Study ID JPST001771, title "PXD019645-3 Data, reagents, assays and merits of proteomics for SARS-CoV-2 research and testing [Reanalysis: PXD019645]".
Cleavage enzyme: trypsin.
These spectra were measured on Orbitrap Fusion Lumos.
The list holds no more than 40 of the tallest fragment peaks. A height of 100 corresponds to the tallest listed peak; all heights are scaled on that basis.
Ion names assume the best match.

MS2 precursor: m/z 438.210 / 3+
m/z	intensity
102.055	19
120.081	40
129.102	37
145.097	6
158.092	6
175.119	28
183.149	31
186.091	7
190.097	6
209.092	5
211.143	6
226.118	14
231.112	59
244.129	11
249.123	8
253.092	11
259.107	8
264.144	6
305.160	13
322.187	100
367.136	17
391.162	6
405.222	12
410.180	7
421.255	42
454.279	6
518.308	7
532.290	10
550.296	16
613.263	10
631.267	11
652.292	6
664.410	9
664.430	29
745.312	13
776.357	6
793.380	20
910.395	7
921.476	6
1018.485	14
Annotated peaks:
ion	m/z
y1	175.119
y2	322.187
y3	421.255
y4	550.296
y6	793.380
y7	921.476
y1-NH3	158.092
y2-NH3	305.160
y4-H2O	532.290
y6-NH3	776.357
y8-H2O	1018.485
b2-H2O	259.107
b5-H2O	631.267
b6-H2O	745.312
a1	102.055
a2	249.123
int. DK	244.129
imm F	120.081
Candidates:
1) EFDKENEVFR | near certain, 99%
PTMs: none; Precursor neutral mass: 1311.608 Da; Residues the ladder does not order: E1-D3, E5-N6